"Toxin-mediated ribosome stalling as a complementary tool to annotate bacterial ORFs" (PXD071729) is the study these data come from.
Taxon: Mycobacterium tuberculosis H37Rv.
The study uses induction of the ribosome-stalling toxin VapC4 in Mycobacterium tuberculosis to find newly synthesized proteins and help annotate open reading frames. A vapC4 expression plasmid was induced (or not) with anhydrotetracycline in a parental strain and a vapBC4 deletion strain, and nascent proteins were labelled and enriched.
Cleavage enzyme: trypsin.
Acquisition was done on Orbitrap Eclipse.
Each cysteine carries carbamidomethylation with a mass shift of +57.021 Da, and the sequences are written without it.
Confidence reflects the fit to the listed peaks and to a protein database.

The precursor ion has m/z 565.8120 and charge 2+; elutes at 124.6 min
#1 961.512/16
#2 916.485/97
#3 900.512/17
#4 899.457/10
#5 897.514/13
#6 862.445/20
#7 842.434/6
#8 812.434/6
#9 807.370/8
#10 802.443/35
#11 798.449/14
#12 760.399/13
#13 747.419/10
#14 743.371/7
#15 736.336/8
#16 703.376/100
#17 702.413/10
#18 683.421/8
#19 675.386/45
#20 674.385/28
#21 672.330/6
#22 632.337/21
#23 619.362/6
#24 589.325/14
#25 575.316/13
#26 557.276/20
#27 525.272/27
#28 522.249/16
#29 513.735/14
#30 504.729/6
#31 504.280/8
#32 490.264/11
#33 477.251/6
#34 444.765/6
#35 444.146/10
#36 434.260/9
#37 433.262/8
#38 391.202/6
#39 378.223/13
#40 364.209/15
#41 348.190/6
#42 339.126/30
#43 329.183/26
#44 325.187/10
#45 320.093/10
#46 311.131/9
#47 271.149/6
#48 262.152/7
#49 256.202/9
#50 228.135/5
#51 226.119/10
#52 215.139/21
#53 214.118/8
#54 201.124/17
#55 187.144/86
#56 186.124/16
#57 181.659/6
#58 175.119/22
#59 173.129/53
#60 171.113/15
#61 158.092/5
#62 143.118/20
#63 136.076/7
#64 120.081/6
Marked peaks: y1-NH3 (158.09), y1 (175.12), a2 (187.14), b2 (215.14), y2 (262.15), b3 (329.18), y4 (504.28), y5 (632.34), y6 (703.38), y7 (802.44), y8-NH3 (899.46), y8 (916.49)
Proposed peptides:
1. TLNVAQELSR (prob. 0.99)
Molecular formula: C47H83N15O17
Error: +0.3 ppm
Cleavages seen: 7 of 9
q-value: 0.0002
Source protein: Long-chain-fatty-acid--AMP ligase FadD28 (fadD28, P9WQ59)
Taxon: Mycobacterium tuberculosis
Observed mass: 1129.609 Da
Residues the ladder does not order: T1-L2, E7-L8